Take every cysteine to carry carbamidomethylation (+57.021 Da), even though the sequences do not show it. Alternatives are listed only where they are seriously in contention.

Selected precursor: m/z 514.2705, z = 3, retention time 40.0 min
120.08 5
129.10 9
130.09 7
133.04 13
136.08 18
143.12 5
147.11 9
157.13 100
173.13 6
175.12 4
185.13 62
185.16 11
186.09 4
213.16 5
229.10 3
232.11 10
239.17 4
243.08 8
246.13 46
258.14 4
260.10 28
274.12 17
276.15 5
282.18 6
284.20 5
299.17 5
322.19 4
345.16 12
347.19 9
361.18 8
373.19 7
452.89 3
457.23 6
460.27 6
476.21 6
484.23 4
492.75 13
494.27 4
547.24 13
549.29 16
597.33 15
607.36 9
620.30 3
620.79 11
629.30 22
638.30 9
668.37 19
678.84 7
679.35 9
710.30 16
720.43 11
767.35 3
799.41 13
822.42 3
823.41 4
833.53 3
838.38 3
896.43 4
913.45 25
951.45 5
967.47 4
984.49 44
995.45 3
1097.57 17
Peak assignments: 147.11: y1 +K, 276.15: y2 +E, 347.19: y3 +A, 460.27: y4 +L, 597.33: y5 +H, 299.17: y5^2+, 668.37: y6 +A, 799.41: y7 +M, 913.45: y8 +N, 457.23: y8^2+, 984.49: y9 +A, 492.75: y9^2+, 1097.57: y10 +L, 549.29: y10^2+, 629.30: y11^2+ +C, 678.84: y12^2+ +V, 452.89: y12^3+, 185.13: b2 +AL, 284.20: b3 +V, 129.10: y1-H2O, 130.09: y1-NH3, 258.14: y2-H2O, 896.43: y8-NH3, 484.23: y9-NH3^2+, 620.30: y11-H2O^2+, 620.79: y11-NH3^2+, 157.13: a2, 186.09: int. AN, 213.16: int. LV, 232.11: int. VC-CO, 246.13: int. CL-CO, 260.10: int. VC, 274.12: int. CL, 322.19: int. AHL, 345.16: int. CLA, 373.19: int. LVC, 133.04: immonium C(cam)
Proposed sequence: ALVCLANMAHLAEK
Confidence in the match: 99%
Other candidates: -
Modified residues: only the fixed ones
Precursor error: -0.3 ppm
Share of listed intensity explained: 76%
Cleavages seen: 12 of 13
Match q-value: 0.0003
Measured neutral mass: 1539.790 Da

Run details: The digestion used trypsin. Tandem mass spectra were obtained on Orbitrap Exploris 480 by means of HCD fragmentation.